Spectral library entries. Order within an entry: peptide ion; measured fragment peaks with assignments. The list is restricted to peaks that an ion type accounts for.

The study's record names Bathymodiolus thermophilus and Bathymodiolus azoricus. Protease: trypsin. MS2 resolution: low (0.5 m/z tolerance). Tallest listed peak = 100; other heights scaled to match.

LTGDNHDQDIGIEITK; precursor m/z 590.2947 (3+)
[
> 215.19|4 b2
> 490.31|3 y4
> 498.87|7 b9++
> 555.46|7 b10++
> 603.48|2 y5
> 660.48|19 y6
> 661.48|4 y6 iso1
> 691.98|7 y12++
> 749.71|2 y13++
> 773.68|3 y7
> 778.12|100 y14++
> 828.69|27 y15++
> 996.45|3 b9
]
Reliability: very high, 99%

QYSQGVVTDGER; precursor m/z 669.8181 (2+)
[
> 476.30|4 y4
> 524.48|2 y10++
> 547.22|7 b5-NH3
> 548.24|2 b5-NH3 iso1
> 577.29|15 y5
> 578.25|4 y5 iso1
> 646.31|11 b6-NH3
> 647.33|3 b6-NH3 iso1
> 661.08|100 parent-H2O++
> 676.38|16 y6
> 677.38|6 y6 iso1
> 745.44|4 b7-NH3
> 746.45|2 b7-NH3 iso1
> 762.44|1 b7
> 832.45|8 y8
> 833.45|4 y8 iso1
> 846.52|2 b8-NH3
> 978.50|1 b9
> 1047.57|5 y10
> 1048.45|2 y10 iso1
]
Reliability: very high, 99%

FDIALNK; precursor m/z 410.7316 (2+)
[
> 235.26|22 a2
> 261.27|8 y2
> 263.18|52 b2
> 348.28|5 a3
> 374.30|20 y3
> 376.37|19 b3
> 377.28|6 b3 iso1
> 401.59|37 parent-H2O++
> 445.33|49 y4
> 446.34|9 y4 iso1
> 540.40|9 y5-H2O
> 558.39|100 y5
> 559.39|31 y5 iso1
> 673.48|11 y6
> 674.47|7 b6
]
Reliability: very high, 99%